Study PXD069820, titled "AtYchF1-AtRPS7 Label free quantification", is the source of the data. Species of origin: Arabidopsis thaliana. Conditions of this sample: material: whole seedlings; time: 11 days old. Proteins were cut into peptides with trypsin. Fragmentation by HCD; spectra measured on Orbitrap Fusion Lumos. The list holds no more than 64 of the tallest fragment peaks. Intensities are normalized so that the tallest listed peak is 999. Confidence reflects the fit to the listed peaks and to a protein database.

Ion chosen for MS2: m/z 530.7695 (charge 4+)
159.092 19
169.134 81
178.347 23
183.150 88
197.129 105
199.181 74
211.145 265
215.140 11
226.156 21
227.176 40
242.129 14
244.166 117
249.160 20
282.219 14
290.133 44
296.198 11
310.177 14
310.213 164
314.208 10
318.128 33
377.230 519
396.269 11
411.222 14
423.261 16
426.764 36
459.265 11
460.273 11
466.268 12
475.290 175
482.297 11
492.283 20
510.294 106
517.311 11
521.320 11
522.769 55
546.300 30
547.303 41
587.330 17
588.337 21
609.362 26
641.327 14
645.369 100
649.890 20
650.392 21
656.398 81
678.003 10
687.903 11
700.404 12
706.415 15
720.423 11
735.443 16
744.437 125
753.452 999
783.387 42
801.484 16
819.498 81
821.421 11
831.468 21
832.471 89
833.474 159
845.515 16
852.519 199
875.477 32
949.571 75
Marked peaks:
y5^2+	310.18
y7	821.42
b12-H2O^2+	641.33
Rank 1: AQLDELKSDAVEAMESQKK
Certainty: about even, 60%
Other candidates: none
Probably co-isolated: LLSVVSGLNR, charge 2, m/z 529.32; its peaks: b2 227.18, b3 314.21, y4 459.27, y5 546.30, y6 645.37, b7 656.40, y7 744.44, y8 831.47